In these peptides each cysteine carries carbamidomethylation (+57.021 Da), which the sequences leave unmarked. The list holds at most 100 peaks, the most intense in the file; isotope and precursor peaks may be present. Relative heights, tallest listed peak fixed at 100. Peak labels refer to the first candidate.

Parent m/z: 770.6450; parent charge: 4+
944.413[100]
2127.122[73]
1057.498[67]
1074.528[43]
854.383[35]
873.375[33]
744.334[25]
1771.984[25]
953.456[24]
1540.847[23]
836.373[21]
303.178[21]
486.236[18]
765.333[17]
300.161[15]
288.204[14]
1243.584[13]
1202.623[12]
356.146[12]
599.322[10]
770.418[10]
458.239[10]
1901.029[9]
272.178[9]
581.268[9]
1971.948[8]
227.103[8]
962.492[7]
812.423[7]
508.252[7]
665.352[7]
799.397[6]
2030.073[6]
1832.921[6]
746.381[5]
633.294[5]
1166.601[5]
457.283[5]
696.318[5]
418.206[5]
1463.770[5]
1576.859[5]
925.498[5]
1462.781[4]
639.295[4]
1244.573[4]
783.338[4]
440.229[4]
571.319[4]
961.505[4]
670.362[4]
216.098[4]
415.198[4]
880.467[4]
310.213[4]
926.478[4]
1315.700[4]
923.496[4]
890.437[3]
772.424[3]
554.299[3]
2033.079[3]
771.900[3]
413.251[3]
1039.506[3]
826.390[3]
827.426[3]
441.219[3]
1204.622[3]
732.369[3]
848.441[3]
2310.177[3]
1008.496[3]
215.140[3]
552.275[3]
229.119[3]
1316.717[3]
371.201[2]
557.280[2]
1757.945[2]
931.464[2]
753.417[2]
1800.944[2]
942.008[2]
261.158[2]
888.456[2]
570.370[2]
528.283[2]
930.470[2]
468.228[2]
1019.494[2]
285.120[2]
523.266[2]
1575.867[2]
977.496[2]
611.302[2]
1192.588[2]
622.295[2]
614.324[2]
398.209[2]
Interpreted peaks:
288.204: y2
848.441: y7
1074.528: y9
1202.623: y10
1315.700: y11
1462.781: y12
1575.867: y13
1771.984: y15
1901.029: y16
2030.073: y17
2127.122: y18
508.252: b4
639.295: b5
696.318: b6
854.383: b8
953.456: b9
931.464: b25^3
1057.498: y9-NH3
942.008: y16-H2O^2
765.333: b7-H2O
836.373: b8-H2O
468.228: b9-H2O^2
581.268: b11-H2O^2
930.470: b17-H2O^2
611.302: a5
826.390: a8
216.098: int. GSA
227.103: int. PE
229.119: int. DI
310.213: int. PVL
356.146: int. PEE
457.283: int. PVLF
570.370: int. PVLFI
665.352: int. PEEPVL
Interpretation: HIQEMGSAVPEEPVLFIKPETALCDIR 99%
PTMs: only the fixed ones | Theoretical neutral mass: 3078.5518 Da | Explained intensity: 48% | Bonds covered: 15 of 26 | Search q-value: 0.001 | Neutral mass: 3078.551 Da

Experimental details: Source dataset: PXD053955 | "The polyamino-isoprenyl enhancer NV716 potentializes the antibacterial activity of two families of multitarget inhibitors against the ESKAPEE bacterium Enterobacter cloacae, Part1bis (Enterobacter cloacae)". Sample origin: Enterobacter cloacae. The study tests whether the membrane-permeabilizing enhancer NV716 lets oxadiazolone (OX) and cyclipostin/cyclophostin (CyC) inhibitors act on Enterobacter cloacae. It identifies their protein targets by click-chemistry activity-based protein profiling. Cultures were treated with alkyne probes iBPyneOX or CyC32yne plus NV716, or DMSO plus NV716 as the control. Biotin-clicked proteins were enriched on streptavidin and compared by label-free quantification. Recorded for this sample: strain: ATCC 23355; material: cell lysate; extract: streptavidin enrichment of click-labelled proteins. Proteins were proteolysed with trypsin. The experiment used Q Exactive Plus as its mass spectrometer. Where isotope peaks gave a fragment's charge, it was converted to its singly charged m/z.